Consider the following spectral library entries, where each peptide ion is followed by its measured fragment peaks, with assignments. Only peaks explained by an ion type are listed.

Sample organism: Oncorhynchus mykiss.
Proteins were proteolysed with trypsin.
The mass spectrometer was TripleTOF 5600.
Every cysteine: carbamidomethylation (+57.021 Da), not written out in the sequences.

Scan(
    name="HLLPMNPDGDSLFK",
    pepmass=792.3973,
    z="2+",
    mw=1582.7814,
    msms={223.160: (33, "a2"), 251.153: (62, "b2"), 346.221: (100, "b3-H2O"), 364.240: (25, "b3"), 385.138: (21, "int PDGD"), 494.294: (13, "y4"), 666.353: (8, "y6"), 689.332: (20, "b6-NH3"), 783.411: (12, "prec-H2O^2"), 878.424: (29, "y8"), 992.477: (14, "y9"), 1159.501: (8, "b11-H2O"), 1160.536: (8, "b11-NH3"), 1220.547: (70, "y11"), 1273.598: (12, "b12-NH3"), 1290.599: (16, "b12"), 1333.658: (46, "y12"), 1583.811: (68, "prec")}
)
How sure: high

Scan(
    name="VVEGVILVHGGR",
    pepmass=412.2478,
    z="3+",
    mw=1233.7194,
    msms={286.140: (17, "int VEG"), 289.160: (18, "y3"), 426.221: (56, "y4"), 525.293: (90, "y5"), 638.369: (67, "y6"), 751.455: (16, "y7"), 850.513: (4, "y8"), 907.544: (32, "y9"), 1018.583: (32, "y10-H2O"), 1036.591: (100, "y10"), 1135.672: (19, "y11")}
)
How sure: high